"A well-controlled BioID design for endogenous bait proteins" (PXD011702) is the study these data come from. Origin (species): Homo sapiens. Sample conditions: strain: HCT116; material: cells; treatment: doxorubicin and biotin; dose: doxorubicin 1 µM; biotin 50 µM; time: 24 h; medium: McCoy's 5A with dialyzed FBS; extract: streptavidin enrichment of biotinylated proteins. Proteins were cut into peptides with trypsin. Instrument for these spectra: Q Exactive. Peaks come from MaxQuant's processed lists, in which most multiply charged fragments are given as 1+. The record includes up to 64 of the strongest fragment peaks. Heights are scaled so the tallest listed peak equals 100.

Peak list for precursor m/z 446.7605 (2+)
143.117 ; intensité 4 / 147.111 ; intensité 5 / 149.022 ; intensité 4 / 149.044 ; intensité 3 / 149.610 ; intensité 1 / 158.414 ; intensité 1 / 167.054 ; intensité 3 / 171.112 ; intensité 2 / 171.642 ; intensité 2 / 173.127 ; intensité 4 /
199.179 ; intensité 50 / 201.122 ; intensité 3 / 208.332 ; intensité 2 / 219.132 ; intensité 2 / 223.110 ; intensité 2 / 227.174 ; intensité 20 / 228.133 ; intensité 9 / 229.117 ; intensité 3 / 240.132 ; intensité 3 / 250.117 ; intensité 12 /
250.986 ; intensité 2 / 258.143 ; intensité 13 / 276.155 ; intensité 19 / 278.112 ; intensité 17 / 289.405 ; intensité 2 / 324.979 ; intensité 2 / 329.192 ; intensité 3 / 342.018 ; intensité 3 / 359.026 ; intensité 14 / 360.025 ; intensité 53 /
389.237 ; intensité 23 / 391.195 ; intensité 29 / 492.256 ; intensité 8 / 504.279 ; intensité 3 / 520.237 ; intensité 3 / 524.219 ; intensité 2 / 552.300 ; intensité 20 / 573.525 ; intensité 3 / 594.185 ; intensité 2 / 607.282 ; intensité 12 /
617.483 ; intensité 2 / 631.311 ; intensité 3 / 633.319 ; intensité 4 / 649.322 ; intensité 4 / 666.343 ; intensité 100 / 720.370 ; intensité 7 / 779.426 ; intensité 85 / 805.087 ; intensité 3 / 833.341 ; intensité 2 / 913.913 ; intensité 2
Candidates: {"ILNYLEK": "99%"}
Calculated monoisotopic mass: 891.5066 Da
Precursor mass error: -0.1 ppm
Share of listed intensity explained: 71%
Protein: Lipoamide acyltransferase component of branched-chain alpha-keto acid dehydrogenase complex, mitochondrial (DBT, P11182)
Protein positions: 205-211
Protein's organism: Homo sapiens
Measured neutral mass: 891.506 Da
Order not shown by the fragments: none
Assigned peaks:
143.117 ; intensité 4 <none> / 147.111 ; intensité 5 <y(1)> / 149.022 ; intensité 4 <none> / 149.044 ; intensité 3 <none> / 149.610 ; intensité 1 <none> / 158.414 ; intensité 1 <none> / 167.054 ; intensité 3 <none> / 171.112 ; intensité 2 <none> / 171.642 ; intensité 2 <none> / 173.127 ; intensité 4 <none> /
199.179 ; intensité 50 <a(2)> / 201.122 ; intensité 3 <none> / 208.332 ; intensité 2 <none> / 219.132 ; intensité 2 <none> / 223.110 ; intensité 2 <none> / 227.174 ; intensité 20 <b(2)> / 228.133 ; intensité 9 <internal-LN> / 229.117 ; intensité 3 <none> / 240.132 ; intensité 3 <none> / 250.117 ; intensité 12 <internal-NY-CO> /
250.986 ; intensité 2 <none> / 258.143 ; intensité 13 <y(2)-H2O> / 276.155 ; intensité 19 <y(2)> / 278.112 ; intensité 17 <internal-NY> / 289.405 ; intensité 2 <none> / 324.979 ; intensité 2 <none> / 329.192 ; intensité 3 <none> / 342.018 ; intensité 3 <none> / 359.026 ; intensité 14 <none> / 360.025 ; intensité 53 <none> /
389.237 ; intensité 23 <y(3)> / 391.195 ; intensité 29 <internal-LNY> / 492.256 ; intensité 8 <none> / 504.279 ; intensité 3 <b(4)> / 520.237 ; intensité 3 <internal-NYLE> / 524.219 ; intensité 2 <none> / 552.300 ; intensité 20 <y(4)> / 573.525 ; intensité 3 <none> / 594.185 ; intensité 2 <none> / 607.282 ; intensité 12 <none> /
617.483 ; intensité 2 <none> / 631.311 ; intensité 3 <none> / 633.319 ; intensité 4 <none> / 649.322 ; intensité 4 <y(5)-NH3> / 666.343 ; intensité 100 <y(5)> / 720.370 ; intensité 7 <none> / 779.426 ; intensité 85 <y(6)> / 805.087 ; intensité 3 <none> / 833.341 ; intensité 2 <none> / 913.913 ; intensité 2 <none>